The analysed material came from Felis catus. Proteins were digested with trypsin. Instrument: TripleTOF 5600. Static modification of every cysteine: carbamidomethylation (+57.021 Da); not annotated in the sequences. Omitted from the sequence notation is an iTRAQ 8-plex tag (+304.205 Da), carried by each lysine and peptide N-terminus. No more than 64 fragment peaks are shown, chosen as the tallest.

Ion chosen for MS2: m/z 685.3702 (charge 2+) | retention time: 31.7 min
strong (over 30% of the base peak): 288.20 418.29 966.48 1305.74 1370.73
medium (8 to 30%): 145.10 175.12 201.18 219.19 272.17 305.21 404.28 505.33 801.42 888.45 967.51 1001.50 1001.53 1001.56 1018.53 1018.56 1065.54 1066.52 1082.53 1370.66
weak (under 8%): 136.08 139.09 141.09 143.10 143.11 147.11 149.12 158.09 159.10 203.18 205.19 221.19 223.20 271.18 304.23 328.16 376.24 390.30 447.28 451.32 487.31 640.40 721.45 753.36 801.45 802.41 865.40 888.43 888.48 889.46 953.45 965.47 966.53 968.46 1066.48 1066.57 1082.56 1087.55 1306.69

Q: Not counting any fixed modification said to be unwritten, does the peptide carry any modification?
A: Yes, record oxidation on M5.

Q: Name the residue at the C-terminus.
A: R, arginine.

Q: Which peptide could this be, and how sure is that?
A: LSPFM[Oxidation]ADIR
Probability: 98%

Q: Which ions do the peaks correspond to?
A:
- y1-NH3, 158.09
- y1, 175.12
- y2-NH3, 271.18
- y2, 288.20
- a1, 390.30
- b1, 418.29
- b2, 505.33
- y7-CH4SO, 801.42
- b6, 967.51
- b7, 1082.56